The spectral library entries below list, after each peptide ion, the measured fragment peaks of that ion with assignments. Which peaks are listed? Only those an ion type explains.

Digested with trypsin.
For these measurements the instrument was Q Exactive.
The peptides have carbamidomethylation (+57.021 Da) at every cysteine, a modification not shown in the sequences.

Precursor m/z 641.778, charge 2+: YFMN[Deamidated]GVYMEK
104.053 98 immonium M
120.081 475 immonium F
129.102 120 y1-H2O
130.086 39 y1-NH3
136.076 999 immonium Y
147.113 99 y1
258.145 99 y2-H2O
261.091 23 internal ME
267.116 34 internal YM-CO
272.124 73 internal N[Deamidated]GV
276.156 75 y2
283.144 790 a2
295.111 41 internal YM
311.139 158 b2
320.161 32 internal GVY
389.184 29 y3-H2O
403.165 26 internal MN[Deamidated]GV
407.195 187 y3
424.154 31 internal YME
435.188 75 internal N[Deamidated]GVY
570.260 245 y4
669.330 40 y5
726.350 205 y6
823.363 23 y7-H2O
824.353 24 y7-NH3
841.377 415 y7
972.418 328 y8
1119.484 48 y9
Conf.: 99%

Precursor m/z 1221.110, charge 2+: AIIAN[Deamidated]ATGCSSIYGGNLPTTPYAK
185.129 207 b2
211.144 32 internal LP
218.150 89 y2
233.129 35 internal PY-CO
258.109 36 internal AN[Deamidated]A
261.124 38 internal PY
288.119 14 internal N[Deamidated]AT
298.213 167 b3
300.156 35 internal IAN[Deamidated]
332.161 82 internal PYA
342.178 13 internal GGNL
369.250 41 b4
371.193 48 internal IAN[Deamidated]A
381.214 35 y3
433.208 24 internal TPYA
460.257 26 y4-H2O
478.267 687 y4
561.304 39 y5-H2O
579.314 132 y5
631.312 19 internal PTTPYA
680.361 29 y6
759.400 40 y7-H2O
777.414 999 y7
855.405 14 b9-H2O
890.499 167 y8
1004.538 40 y9
1047.486 16 b11
1061.560 136 y10
1118.585 376 y11
1281.646 563 y12
1394.730 83 y13
1481.766 136 y14
1568.789 130 y15
1728.823 29 y16
1785.849 195 y17
1886.893 136 y18
2072.948 81 y20
2144.006 17 y21
Conf.: 98%

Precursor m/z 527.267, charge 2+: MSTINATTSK
74.060 188 immonium T
84.081 66 immonium K-NH3
86.097 369 immonium L/I
104.053 892 immonium M
129.103 82 y1-H2O
130.086 34 y1-NH3
147.113 97 y1
171.077 42 internal ST-H2O
187.144 241 internal TI-CO
189.087 43 internal ST
191.085 343 a2
197.129 56 internal TI-H2O
201.069 99 b2-H2O
215.139 61 internal TI
219.080 145 b2
228.135 61 internal IN
234.145 128 y2
299.172 28 internal INA
302.117 299 b3-H2O
320.129 48 b3
329.183 30 internal TIN
335.192 285 y3
400.219 76 internal TINA
436.240 274 y4
507.278 249 y5
603.309 58 y6-H2O
604.294 122 y6-NH3
621.321 999 y6
734.405 380 y7
835.452 498 y8
922.484 555 y9
Conf.: 99%